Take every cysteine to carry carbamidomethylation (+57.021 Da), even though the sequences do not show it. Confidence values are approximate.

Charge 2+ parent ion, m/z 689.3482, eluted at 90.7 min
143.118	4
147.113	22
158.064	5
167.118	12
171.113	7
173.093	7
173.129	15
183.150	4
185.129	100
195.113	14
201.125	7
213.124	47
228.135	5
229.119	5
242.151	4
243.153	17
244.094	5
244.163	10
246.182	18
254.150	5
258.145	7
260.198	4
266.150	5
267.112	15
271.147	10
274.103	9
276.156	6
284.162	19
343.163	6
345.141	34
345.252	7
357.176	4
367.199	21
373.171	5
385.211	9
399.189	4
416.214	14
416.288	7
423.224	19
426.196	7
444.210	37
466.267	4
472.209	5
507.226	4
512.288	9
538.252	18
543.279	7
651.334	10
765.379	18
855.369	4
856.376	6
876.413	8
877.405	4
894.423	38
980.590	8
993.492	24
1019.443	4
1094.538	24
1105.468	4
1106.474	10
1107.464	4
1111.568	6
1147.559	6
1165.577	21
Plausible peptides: {"[Acetyl]-GLATVENLDFEK": "80%"}
Precursor neutral mass: 1376.682 Da
Assignments: 185.129 -> a2; 213.124 -> b2; 894.423 -> y7; 444.210 -> internal TVEN; 1094.538 -> y9; 993.492 -> y8; 147.113 -> y1; 367.199 -> b4-H2O; 1165.577 -> y10; 423.224 -> y3; 284.162 -> b3; 765.379 -> y6; 538.252 -> y4; 173.129 -> internal TV-CO; 195.113 -> b2-H2O; 651.334 -> y5; 385.211 -> b4; 876.413 -> y7-H2O; 201.125 -> internal TV; 173.093 -> internal AT; 258.145 -> y2-H2O; 276.156 -> y2; 1147.559 -> y10-H2O; 343.163 -> internal VEN; 244.094 -> internal EN; 229.119 -> internal VE; 472.209 -> internal ENLD; 228.135 -> internal NL; 266.150 -> b3-H2O; 357.176 -> internal ENL; 466.267 -> b5-H2O

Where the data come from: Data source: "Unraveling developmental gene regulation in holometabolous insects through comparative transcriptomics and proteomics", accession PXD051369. Species of origin: Bombyx mori. The sample: material: whole animal; time: pupa, day 3 post-pupation; stage: pupa. Protein cleavage by trypsin. The fragmentation method was HCD, and the measurements were made on Orbitrap Exploris 480.